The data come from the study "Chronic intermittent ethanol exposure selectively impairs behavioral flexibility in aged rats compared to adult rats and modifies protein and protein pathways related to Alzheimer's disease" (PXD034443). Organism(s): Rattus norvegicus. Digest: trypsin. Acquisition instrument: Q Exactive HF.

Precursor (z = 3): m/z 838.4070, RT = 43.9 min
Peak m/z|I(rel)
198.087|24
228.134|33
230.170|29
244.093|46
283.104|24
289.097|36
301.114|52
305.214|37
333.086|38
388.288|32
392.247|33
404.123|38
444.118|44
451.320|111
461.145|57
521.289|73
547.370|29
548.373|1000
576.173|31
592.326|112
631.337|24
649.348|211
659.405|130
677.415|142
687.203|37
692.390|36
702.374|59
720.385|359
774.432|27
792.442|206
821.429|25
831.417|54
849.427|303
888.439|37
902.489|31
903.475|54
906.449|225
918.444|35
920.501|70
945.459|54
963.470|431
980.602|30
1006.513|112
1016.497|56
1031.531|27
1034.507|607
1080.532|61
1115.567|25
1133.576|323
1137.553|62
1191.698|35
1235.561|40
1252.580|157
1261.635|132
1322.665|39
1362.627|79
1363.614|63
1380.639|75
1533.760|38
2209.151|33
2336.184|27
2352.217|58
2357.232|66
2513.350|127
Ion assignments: y1 at 451.320; y2 at 548.373; y3 at 677.415; y4 at 792.442; y5 at 920.501; y6 at 1080.532; y7 at 1137.553; y8 at 1252.580; y9 at 1380.639; b1 at 392.247; b2 at 521.289; b3 at 592.326; b4 at 649.348; b5 at 720.385; b6 at 849.427; b7 at 906.449; b8 at 963.470; b9 at 1034.507; b10 at 1133.576; b11 at 1261.635; y3-H2O at 659.405; y4-H2O at 774.432; y5-H2O at 902.489; y5-NH3 at 903.475; y8-NH3 at 1235.561; y9-H2O at 1362.627; y9-NH3 at 1363.614; b4-H2O at 631.337; b5-H2O at 702.374; b6-H2O at 831.417; b7-H2O at 888.439; b8-H2O at 945.459; b9-H2O at 1016.497; b10-H2O at 1115.567; a5 at 692.390; a6 at 821.429; a9 at 1006.513; internal VQ at 228.134; internal QN(+0.98) at 244.093; internal C(+57.02)Q at 289.097; internal QN(+0.98)G at 301.114; internal N(+0.98)GC(+57.02) at 333.086; internal C(+57.02)QD at 404.123; internal QN(+0.98)GC(+57.02) at 461.145; tag ion at 305.214
Shortlist:
1) (+304.21)-SEAGAEGGAVQN(+0.98)GC(+57.02)QDEPK(+304.21) (confidence 99%)
Modifications: a TMTpro tag on the N-terminus, deamidation on N12, carbamidomethylation on C14 and a TMTpro tag on K19
Mass error: -0.2 ppm
Species: Rattus norvegicus